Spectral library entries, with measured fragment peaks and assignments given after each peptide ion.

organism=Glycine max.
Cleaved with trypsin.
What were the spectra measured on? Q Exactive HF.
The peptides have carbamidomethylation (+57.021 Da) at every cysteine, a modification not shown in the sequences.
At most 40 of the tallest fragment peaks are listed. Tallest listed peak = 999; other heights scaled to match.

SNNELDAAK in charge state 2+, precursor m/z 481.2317
70.066 [226]
72.081 [306]
74.061 [63]
84.045 [108] (immonium E-H2O)
84.081 [407] (immonium K-NH3)
86.097 [329] (immonium L/I)
87.056 [103] (immonium N)
102.055 [158] (immonium E)
105.066 [347]
110.072 [71]
115.050 [104]
129.102 [999] (y1-H2O)
130.086 [162] (y1-NH3)
136.076 [90]
138.055 [151]
147.113 [350] (y1)
157.061 [136]
175.119 [141]
181.060 [101]
185.056 [103] (b2-NH3)
185.165 [99]
186.123 [159]
202.082 [187] (b2)
210.025 [227]
211.009 [108]
212.019 [59]
216.098 [178]
218.150 [124] (y2)
248.160 [148]
260.197 [85]
288.119 [68]
289.187 [144] (y3)
300.155 [59] (int. LDA)
404.212 [164] (y4)
517.297 [97] (y5)
547.308 [67]
646.356 [60]
747.388 [130]
760.378 [63] (y7)
775.414 [76]
Confidence: 99%

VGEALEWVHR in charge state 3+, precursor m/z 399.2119
84.045 [74] (immonium E-H2O)
84.081 [130]
86.097 [999] (immonium L/I)
88.040 [27]
101.072 [46]
102.055 [73] (immonium E)
104.053 [54]
110.072 [163] (immonium H)
120.081 [213]
129.102 [215] (a2)
130.086 [61]
136.076 [53]
141.066 [37]
147.113 [91]
157.097 [42] (b2)
157.134 [80] (int. AL-CO)
159.077 [43] (int. GE-CO)
159.092 [62] (immonium W)
169.133 [56]
175.119 [148] (y1)
185.128 [47] (int. AL)
187.071 [130] (int. GE)
199.180 [222]
200.103 [33]
201.123 [29]
227.175 [71]
258.109 [91] (int. GEA)
260.196 [52]
295.152 [36] (y2-NH3)
312.178 [74] (y2)
313.186 [115]
411.244 [39] (y3)
426.269 [32]
459.291 [79]
572.376 [154]
589.365 [33]
597.324 [86] (y4)
658.377 [28]
685.463 [43]
726.367 [89] (y5)
Confidence: 99%

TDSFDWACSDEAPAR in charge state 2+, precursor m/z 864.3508
120.081 [351] (immonium F)
129.102 [78]
130.086 [64]
136.075 [85]
147.951 [63]
159.091 [344] (immonium W)
171.076 [78]
175.119 [290] (y1)
187.144 [151]
189.086 [121] (a2)
197.128 [118]
207.112 [363] (int. SF-CO)
215.102 [93]
215.139 [514]
217.081 [621] (b2)
235.108 [123] (int. SF)
244.092 [89]
256.093 [85]
286.104 [166] (b3-H2O)
304.114 [377] (b3)
326.181 [141] (y3-NH3)
330.167 [117]
342.129 [346]
343.206 [554] (y3)
350.136 [382] (int. DSF)
405.181 [142]
414.246 [514] (y4)
443.252 [97]
543.291 [189] (y5)
605.307 [104]
745.351 [320] (y7)
905.377 [834] (y8)
943.507 [428]
976.410 [999] (y9)
1162.492 [544] (y10)
1277.519 [466] (y11)
1285.643 [132]
Confidence: 99%

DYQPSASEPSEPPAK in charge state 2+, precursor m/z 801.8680
136.075 [75] (immonium Y)
147.112 [32] (y1)
185.091 [46] (int. PS)
238.119 [41]
251.102 [823] (a2)
279.098 [236] (b2)
284.161 [54]
296.124 [196]
315.202 [154] (y3)
367.165 [49]
371.239 [75]
394.243 [58] (y4-H2O)
407.158 [76] (b3)
412.255 [999] (y4)
472.205 [53] (int. PSASE)
725.381 [404] (y7)
785.336 [83]
786.323 [69]
941.469 [66] (y9)
1012.500 [59] (y10)
1099.531 [67] (y11)
1196.588 [602] (y12)
1396.676 [60]
Confidence: 99%